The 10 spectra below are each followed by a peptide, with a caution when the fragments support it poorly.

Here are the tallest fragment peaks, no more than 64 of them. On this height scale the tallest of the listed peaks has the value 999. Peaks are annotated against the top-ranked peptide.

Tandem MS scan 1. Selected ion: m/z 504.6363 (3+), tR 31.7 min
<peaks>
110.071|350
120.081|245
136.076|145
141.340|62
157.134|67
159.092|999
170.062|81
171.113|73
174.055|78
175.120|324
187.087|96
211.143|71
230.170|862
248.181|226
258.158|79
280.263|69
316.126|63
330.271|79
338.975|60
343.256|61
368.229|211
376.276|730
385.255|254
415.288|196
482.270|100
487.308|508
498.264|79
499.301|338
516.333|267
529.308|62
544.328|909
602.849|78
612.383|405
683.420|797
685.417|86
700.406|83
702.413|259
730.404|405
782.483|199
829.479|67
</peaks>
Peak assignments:
- 175.120: y1
- 385.255: y3
- 499.301: y4
- 612.383: y5
- 683.420: y6
- 782.483: y7
- 415.288: b2
- 544.328: b3
- 730.404: b4
- 829.479: b5
- 368.229: y3-NH3
- 482.270: y4-NH3
- 330.271: a1
- 516.333: a3
- 702.413: a4
- 171.113: VA internal
- 211.143: PL internal
- 159.092: Imm-W
- 230.170: cleaved tag
Proposed peptides:
  K(tmt)GEWVALNPLR (98%)

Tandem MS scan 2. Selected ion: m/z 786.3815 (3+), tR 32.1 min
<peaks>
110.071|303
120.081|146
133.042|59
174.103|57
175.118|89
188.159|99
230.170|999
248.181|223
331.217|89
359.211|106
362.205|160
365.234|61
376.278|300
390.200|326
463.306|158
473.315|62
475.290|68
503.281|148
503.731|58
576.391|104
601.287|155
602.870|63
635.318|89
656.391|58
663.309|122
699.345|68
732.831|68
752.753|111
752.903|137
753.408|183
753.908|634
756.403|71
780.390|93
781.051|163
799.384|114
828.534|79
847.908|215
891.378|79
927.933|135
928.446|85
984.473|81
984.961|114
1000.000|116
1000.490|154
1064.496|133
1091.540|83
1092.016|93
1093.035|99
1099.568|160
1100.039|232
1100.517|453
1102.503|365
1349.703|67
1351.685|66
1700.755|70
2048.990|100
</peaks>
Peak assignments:
- 376.278: y1
- 463.306: y2
- 576.391: y3
- 601.287: y8^2
- 799.384: y12^2
- 847.908: y13^2
- 927.933: y14^2
- 984.473: y15^2
- 390.200: b1
- 503.281: b2
- 663.309: b3
- 362.205: a1
- 475.290: a2
- 635.318: a3
- 780.390: prec-H2O^3
- 133.042: Imm-C(cam)
- 230.170: cleaved tag
Proposed peptides:
  (tmt)-C(cam)IC(cam)PPGLEGEQC(cam)EISK(tmt) with a sodium ion in place of a proton (+21.982 Da) (unlocalised) (90%)

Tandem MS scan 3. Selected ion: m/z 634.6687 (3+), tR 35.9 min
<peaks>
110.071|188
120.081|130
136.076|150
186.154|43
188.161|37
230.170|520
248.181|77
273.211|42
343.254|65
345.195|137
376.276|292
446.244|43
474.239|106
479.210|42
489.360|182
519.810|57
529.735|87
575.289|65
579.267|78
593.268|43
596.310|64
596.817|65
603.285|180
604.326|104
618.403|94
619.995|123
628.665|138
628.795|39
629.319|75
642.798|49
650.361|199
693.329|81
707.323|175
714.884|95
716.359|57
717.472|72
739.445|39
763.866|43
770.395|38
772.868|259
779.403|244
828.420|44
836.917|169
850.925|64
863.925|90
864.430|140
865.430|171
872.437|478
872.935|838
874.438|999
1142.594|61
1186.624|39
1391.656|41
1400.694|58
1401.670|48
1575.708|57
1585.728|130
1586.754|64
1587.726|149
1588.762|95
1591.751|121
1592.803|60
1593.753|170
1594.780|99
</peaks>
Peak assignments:
- 376.276: y1
- 489.360: y2
- 739.445: y4
- 1186.624: y8
- 650.361: y9^2
- 714.884: y10^2
- 779.403: y11^2
- 345.195: b1
- 474.239: b2
- 603.285: b3
- 716.359: b4
- 770.395: y11-H2O^2
- 446.244: a2
- 575.289: a3
- 628.665: prec-H2O^3
- 230.170: cleaved tag
Proposed peptides:
  (tmt)-DEELSC(cam)TVVELK(tmt) plus a sodium ion in place of a proton (+21.982 Da), site not determined (90%)

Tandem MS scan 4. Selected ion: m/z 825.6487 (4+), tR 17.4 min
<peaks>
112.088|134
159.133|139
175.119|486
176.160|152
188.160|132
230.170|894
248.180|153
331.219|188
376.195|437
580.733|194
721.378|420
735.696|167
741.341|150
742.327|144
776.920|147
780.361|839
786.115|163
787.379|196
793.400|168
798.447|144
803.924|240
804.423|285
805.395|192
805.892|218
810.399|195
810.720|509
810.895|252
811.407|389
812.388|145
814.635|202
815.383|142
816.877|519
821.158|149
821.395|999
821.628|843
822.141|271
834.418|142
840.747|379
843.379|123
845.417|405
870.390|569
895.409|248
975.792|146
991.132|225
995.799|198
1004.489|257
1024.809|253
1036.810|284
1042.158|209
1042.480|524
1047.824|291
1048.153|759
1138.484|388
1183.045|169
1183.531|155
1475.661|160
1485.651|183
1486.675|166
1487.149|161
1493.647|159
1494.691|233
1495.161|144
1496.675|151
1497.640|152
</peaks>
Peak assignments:
- 175.119: y1
- 376.195: y3
- 780.361: y6
- 1138.484: y9
- 805.892: y11^2
- 810.720: y16^3
- 331.219: b1
- 741.341: b4
- 870.390: b5
- 776.920: b9^2
- 845.417: b10^2
- 721.378: b12^3
- 840.747: b15^3
- 1004.489: b19^3
- 1042.480: b20^3
- 821.158: prec-H2O^4
- 821.395: prec-NH3^4
- 112.088: Imm-R-NH3
- 230.170: cleaved tag
Proposed peptides:
  (tmt)-TYC(cam)SEPEK(tmt)VDK(tmt)DNEDFQESNR with a sodium ion in place of a proton (+21.982 Da); the site is not settled (90%)

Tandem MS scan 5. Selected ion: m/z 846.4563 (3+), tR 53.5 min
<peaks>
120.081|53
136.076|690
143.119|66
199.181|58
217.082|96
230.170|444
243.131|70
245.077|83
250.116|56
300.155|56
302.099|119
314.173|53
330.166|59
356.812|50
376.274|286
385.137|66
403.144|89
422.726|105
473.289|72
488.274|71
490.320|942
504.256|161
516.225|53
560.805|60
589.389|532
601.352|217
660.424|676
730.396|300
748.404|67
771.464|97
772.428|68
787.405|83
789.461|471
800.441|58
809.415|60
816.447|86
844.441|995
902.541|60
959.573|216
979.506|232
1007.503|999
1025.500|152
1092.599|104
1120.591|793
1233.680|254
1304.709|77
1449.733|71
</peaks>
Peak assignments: none made
Proposed peptides: no confident match

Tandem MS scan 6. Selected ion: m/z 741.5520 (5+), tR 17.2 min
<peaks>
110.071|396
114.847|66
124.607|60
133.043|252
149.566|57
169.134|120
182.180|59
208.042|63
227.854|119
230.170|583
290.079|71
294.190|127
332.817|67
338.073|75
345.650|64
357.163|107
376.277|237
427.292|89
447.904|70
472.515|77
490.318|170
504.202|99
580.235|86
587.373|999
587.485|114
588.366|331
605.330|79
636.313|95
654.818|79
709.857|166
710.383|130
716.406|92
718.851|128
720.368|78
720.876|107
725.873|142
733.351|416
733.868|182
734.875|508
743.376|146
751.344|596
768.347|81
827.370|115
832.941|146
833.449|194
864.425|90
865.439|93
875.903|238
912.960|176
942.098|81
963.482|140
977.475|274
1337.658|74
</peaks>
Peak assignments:
- 376.277: y1
- 490.318: y2
- 587.373: y3
- 294.190: y3^2
- 716.406: y4
- 654.818: y9^2
- 718.851: y11^2
- 827.370: y13^2
- 875.903: y14^2
- 636.313: b4
- 751.344: b5
- 864.425: b6
- 734.875: b9^2
- 832.941: b11^2
- 912.960: b12^2
- 977.475: b13^2
- 709.857: y11-H2O^2
- 725.873: b9-H2O^2
- 290.079: C(cam)E internal
- 605.330: C(cam)SK(tmt) internal
- 110.071: Imm-H
- 133.043: Imm-C(cam)
- 230.170: cleaved tag
- 833.449: b11^2 iso1
Proposed peptides:
  (tmt)-GYQ(deam)GDLC(cam)SK(tmt)PVC(cam)EPGC(cam)GAHGTC(cam)HEPNK(tmt) (95%)

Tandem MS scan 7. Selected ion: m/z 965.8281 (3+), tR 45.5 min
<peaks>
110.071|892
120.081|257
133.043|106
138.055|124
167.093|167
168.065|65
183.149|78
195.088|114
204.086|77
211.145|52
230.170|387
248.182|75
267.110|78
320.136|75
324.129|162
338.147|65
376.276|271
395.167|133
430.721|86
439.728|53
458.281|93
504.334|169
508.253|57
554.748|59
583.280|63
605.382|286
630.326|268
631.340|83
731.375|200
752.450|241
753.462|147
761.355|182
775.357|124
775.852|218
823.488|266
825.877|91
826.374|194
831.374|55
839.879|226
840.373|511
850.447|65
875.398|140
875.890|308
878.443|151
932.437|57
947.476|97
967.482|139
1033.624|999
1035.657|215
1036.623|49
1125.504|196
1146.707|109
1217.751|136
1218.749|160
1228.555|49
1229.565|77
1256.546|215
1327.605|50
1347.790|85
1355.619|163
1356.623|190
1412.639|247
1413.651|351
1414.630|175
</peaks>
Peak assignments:
- 376.276: y1
- 504.334: y2
- 605.382: y3
- 752.450: y4
- 823.488: y5
- 1033.624: y7
- 1146.707: y8
- 1217.751: y9
- 458.281: b1
- 630.326: b3
- 731.375: b4
- 878.443: b5
- 439.728: b5^2
- 1125.504: b7
- 1256.546: b8
- 1355.619: b9
- 1412.639: b10
- 775.357: b11^2
- 839.879: b12^2
- 875.398: b13^2
- 430.721: b5-H2O^2
- 947.476: b6-H2O
- 554.748: b7-NH3^2
- 850.447: a5
- 1228.555: a8
- 167.093: GH-CO internal
- 183.149: LP-CO internal
- 195.088: GH internal
- 211.145: LP internal
- 267.110: HE internal
- 320.136: HEA-H2O internal
- 324.129: GHE internal
- 338.147: HEA internal
- 395.167: GHEA internal
- 110.071: Imm-H
- 120.081: Imm-F
- 133.043: Imm-C(cam)
- 230.170: cleaved tag
- 775.852: b11^2 iso1
- 1218.749: y9 iso1
- 1356.623: b9 iso1
- 1413.651: b10 iso1
Proposed peptides:
  (tmt)-K(succ)GDTFSC(cam)MVGHEALPLAFTQK(tmt) (90%)

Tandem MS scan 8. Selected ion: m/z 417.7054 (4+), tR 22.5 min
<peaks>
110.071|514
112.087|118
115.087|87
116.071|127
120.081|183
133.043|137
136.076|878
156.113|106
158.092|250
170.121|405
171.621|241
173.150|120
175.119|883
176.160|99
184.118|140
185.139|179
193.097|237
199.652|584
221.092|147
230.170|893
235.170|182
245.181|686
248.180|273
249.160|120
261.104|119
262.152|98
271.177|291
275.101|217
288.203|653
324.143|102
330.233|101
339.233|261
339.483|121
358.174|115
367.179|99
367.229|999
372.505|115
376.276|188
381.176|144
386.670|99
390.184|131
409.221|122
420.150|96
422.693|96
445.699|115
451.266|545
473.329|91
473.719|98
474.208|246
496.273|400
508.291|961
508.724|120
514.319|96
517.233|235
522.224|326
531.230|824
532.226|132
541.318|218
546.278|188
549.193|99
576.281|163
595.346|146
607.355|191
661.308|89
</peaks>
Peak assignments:
- 175.119: y1
- 288.203: y2
- 451.266: y3
- 508.291: y4
- 607.355: y5
- 367.229: b1
- 184.118: b1^2
- 496.273: b2
- 595.346: b3
- 445.699: b5^2
- 474.208: b6^2
- 531.230: b7^2
- 158.092: y1-NH3
- 271.177: y2-NH3
- 522.224: b7-H2O^2
- 339.233: a1
- 193.097: GY-CO internal
- 221.092: GY internal
- 110.071: Imm-H
- 112.087: Imm-R-NH3
- 136.076: Imm-Y
- 230.170: cleaved tag
Proposed peptides:
  (tmt)-HEVLEGNVGYLR with an iron(III) ion in place of three protons (+52.911 Da); the site is not settled (90%)

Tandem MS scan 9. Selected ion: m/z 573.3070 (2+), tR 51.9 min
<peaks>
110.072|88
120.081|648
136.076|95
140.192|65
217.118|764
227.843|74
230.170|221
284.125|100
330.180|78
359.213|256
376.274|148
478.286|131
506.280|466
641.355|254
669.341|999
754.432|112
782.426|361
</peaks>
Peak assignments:
- 217.118: y2
- 359.213: b1
- 506.280: b2
- 669.341: b3
- 782.426: b4
- 478.286: a2
- 754.432: a4
- 120.081: Imm-F
- 136.076: Imm-Y
- 230.170: cleaved tag
Proposed peptides:
  (tmt)-EFYLFPT (95%)

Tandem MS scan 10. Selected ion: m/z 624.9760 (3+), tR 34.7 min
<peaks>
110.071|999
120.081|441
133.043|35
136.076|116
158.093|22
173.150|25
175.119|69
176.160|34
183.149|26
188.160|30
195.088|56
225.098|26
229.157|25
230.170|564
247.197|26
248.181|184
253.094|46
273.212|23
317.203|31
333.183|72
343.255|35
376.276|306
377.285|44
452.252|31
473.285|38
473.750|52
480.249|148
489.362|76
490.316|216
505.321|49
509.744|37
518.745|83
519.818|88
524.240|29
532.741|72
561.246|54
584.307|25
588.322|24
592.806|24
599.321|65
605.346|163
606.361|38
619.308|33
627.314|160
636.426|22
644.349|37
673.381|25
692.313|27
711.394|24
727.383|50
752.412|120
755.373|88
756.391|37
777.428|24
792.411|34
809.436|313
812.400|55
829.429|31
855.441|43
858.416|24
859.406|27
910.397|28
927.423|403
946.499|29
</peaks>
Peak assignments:
- 376.276: y1
- 490.316: y2
- 605.346: y3
- 752.412: y4
- 809.436: y5
- 946.499: y6
- 473.750: y6^2
- 333.183: b1
- 480.249: b2
- 627.314: b3
- 755.373: b4
- 812.400: b5
- 927.423: b6
- 532.741: b7^2
- 561.246: b8^2
- 692.313: b10^2
- 473.285: y2-NH3
- 588.322: y3-NH3
- 792.411: y5-NH3
- 910.397: b6-NH3
- 524.240: b7-NH3^2
- 452.252: a2
- 599.321: a3
- 727.383: a4
- 619.308: prec-NH3^3
- 195.088: HG internal
- 225.098: DH-CO internal
- 253.094: DH internal
- 110.071: Imm-H
- 120.081: Imm-F
- 230.170: cleaved tag
Proposed peptides:
  (tmt)-CFFQGDHGFDNK(tmt) (99%)

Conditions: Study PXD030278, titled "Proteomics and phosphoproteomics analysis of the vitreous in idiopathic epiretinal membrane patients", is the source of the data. Taxon: Homo sapiens. The study characterizes the vitreous proteome and phosphoproteome of patients with idiopathic epiretinal membrane, compared with patients with idiopathic macular hole as controls, to find fibrosis-related biomarkers and therapeutic targets. Samples were TMT-labelled and pooled, with parallel reaction monitoring used for verification. The sample: material: vitreous humor. Digest: trypsin. Setup: Orbitrap Exploris 480, HCD.